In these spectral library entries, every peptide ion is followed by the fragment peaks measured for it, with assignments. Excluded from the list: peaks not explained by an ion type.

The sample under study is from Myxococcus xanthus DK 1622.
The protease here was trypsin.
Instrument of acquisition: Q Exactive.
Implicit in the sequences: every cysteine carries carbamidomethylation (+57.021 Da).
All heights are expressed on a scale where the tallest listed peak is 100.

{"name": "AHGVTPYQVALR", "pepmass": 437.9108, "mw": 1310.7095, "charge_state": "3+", "peakList": [[101.071, 47, "imm Q"], [110.072, 37, "imm H"], [136.076, 71, "imm Y"], [158.092, 20, "y1-NH3"], [175.119, 97, "y1"], [209.104, 38, "b2"], [266.125, 15, "b3"], [271.177, 20, "y2-NH3"], [273.145, 21, "b6-H2O++"], [282.150, 31, "b6++"], [288.203, 27, "y2"], [359.240, 59, "y3"], [365.194, 16, "b4"], [448.230, 56, "b5-H2O"], [458.308, 100, "y4"], [466.237, 72, "b5"], [569.342, 33, "y5-NH3"], [586.367, 72, "y5"], [749.435, 14, "y6"]]}
Probability: 99%

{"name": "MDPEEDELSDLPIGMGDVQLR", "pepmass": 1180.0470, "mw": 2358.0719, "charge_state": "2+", "peakList": [[175.119, 9, "y1"], [199.108, 5, "int PE-CO"], [227.102, 15, "int PE"], [288.203, 5, "y2"], [342.129, 4, "int DPE"], [356.107, 1, "int EED-H2O"], [356.145, 18, "int PEE"], [374.119, 3, "int EED"], [416.261, 7, "y3"], [471.172, 27, "int DPEE"], [473.173, 3, "b4"], [515.330, 15, "y4"], [600.214, 12, "int PEEDE"], [602.213, 6, "b5"], [630.356, 3, "y5"], [687.378, 14, "y6"], [699.225, 1, "b6-H2O"], [713.298, 7, "int PEEDEL"], [717.238, 3, "b6"], [818.417, 5, "y7"], [846.281, 11, "b7"], [875.441, 25, "y8"], [941.359, 2, "b8-H2O"], [959.368, 11, "b8"], [988.527, 3, "y9"], [1046.395, 1, "b9"], [1057.015, 1, "y19++"], [1068.561, 2, "y10-NH3"], [1085.576, 100, "y10"], [1161.423, 4, "b10"], [1198.662, 21, "y11"], [1256.503, 2, "b11-H2O"], [1274.510, 5, "b11"], [1313.689, 13, "y12"], [1400.720, 33, "y13"], [1513.802, 12, "y14"], [1642.860, 6, "y15"], [1757.864, 6, "y16"]]}
Probability: 99%

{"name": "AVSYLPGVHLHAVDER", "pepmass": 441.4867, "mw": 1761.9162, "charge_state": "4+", "peakList": [[136.076, 33, "imm Y"], [143.118, 97, "a2"], [155.081, 11, "int PG"], [158.093, 3, "y1-NH3"], [171.113, 23, "b2"], [175.119, 36, "y1"], [183.150, 9, "int LP-CO"], [211.144, 10, "int LP"], [223.108, 100, "int SY-CO"], [251.103, 50, "int SY"], [251.149, 12, "int HL"], [254.151, 6, "int PGV"], [258.144, 12, "b3"], [286.140, 14, "int AVD"], [304.162, 68, "y2"], [391.209, 16, "int PGVH"], [410.552, 7, "y11+++"], [463.252, 8, "int VSYL"], [488.754, 10, "y8++"], [504.290, 11, "int PGVHL"], [518.260, 6, "y4"], [566.801, 3, "y10++"], [589.298, 14, "y5"], [615.323, 41, "y11++"], [641.355, 6, "int PGVHLH"], [726.353, 31, "y6"], [839.436, 22, "y7"], [976.498, 6, "y8"]]}
Probability: 99%